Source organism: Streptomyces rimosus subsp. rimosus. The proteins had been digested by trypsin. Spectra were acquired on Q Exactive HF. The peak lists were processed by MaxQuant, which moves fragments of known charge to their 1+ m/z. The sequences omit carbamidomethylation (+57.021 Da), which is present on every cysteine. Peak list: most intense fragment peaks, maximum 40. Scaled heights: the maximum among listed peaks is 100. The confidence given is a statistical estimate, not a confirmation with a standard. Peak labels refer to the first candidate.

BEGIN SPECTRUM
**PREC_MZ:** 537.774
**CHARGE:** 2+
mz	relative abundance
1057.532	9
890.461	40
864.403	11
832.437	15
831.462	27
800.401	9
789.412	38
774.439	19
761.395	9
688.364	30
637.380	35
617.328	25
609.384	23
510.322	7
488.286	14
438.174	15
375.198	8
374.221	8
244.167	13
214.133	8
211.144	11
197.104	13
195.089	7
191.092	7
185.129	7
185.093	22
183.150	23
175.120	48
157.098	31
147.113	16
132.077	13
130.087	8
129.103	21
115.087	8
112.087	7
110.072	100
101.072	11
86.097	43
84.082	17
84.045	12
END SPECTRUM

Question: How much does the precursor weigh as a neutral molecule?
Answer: The calculation (m/z − 1.00728) × 2 returns 1073.533 Da.

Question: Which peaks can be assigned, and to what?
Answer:
* 175.120 = y1
* 86.097 = L/I immonium
* 890.461 = y8
* 789.412 = y7
* 157.098 = a2
* 688.364 = y6
* 617.328 = y5
* 185.093 = b2
* 488.286 = y4
* 84.045 = E-H2O immonium
* 375.198 = y3
* 112.087 = R-NH3 immonium

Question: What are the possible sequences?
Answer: SPTTAEIAER 0.99

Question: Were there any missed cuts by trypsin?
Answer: Zero.

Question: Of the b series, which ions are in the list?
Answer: b2.